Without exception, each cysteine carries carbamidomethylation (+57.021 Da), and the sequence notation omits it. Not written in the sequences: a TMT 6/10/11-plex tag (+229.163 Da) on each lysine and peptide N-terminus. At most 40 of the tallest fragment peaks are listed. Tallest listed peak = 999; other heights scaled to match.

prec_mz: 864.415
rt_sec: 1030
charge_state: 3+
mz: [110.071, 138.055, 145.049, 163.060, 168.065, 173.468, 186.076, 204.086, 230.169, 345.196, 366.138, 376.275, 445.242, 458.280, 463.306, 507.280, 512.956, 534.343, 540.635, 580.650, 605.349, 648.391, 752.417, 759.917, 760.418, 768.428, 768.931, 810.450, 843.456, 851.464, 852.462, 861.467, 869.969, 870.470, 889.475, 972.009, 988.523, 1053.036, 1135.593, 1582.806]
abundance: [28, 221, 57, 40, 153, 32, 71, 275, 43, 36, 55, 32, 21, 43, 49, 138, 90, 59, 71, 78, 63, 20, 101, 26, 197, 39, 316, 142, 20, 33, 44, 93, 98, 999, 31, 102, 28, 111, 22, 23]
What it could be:
* DIFFHN[Glycan:HexNAc2Hex4]ASK (prob. 0.90)
Modified residues: an N-glycan of composition HexNAc2Hex4 on N6
Monoisotopic mass: 2590.2203 Da
Share of listed intensity explained: 73%
Backbone bonds with an ion: 8 of 8
Source protein: Carboxylic ester hydrolase (CTHT_0020750, G0S3E7)
Protein positions: 394-402
Species: Chaetomium thermophilum
Neutral mass: 2590.223 Da
Order taken from the database: none
Peak identities:
110.071  imm(H)
138.055  HexNAc fragment
168.065  HexNAc-2H2O
186.076  HexNAc-H2O
204.086  HexNAc
230.169  whole tag
345.196  b1
366.138  HexHexNAc
376.275  y1
445.242  b5 2+
458.280  b2
463.306  y2
512.956  Y0 3+
534.343  y3
580.650  Y1 3+
605.349  b3
648.391  y4
752.417  b4
768.931  Y0 2+
870.470  Y1 2+
889.475  b5
972.009  Y2 2+
1053.036  Y3 2+

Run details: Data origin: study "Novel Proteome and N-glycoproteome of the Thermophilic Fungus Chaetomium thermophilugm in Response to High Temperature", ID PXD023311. Sample species: Thermochaetoides thermophila. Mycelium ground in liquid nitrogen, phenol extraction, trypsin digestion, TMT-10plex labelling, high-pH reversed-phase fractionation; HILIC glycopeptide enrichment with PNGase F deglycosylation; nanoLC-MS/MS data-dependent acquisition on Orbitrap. The protease used was trypsin. Peptides were fragmented with HCD and the spectra were recorded on Q Exactive Plus.